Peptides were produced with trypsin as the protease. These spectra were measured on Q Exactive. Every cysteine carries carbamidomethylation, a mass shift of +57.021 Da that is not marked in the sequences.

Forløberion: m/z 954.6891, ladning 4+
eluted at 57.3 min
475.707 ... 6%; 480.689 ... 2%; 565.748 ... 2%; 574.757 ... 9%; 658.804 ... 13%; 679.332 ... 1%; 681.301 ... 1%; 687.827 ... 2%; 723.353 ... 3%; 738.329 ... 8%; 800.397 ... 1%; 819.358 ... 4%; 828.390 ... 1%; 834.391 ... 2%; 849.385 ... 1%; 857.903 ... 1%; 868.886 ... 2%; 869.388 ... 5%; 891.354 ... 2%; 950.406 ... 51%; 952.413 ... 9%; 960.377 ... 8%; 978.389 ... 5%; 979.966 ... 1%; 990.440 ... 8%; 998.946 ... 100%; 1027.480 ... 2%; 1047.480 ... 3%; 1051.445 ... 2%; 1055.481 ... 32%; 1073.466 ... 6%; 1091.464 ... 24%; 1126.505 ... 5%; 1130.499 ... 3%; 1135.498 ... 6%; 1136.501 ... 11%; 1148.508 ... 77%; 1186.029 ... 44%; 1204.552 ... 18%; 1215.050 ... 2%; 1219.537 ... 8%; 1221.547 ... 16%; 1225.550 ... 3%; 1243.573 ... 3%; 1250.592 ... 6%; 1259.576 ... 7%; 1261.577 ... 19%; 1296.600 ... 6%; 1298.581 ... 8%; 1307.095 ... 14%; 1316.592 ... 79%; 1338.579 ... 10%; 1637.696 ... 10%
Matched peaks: -
Putative peptide: unidentified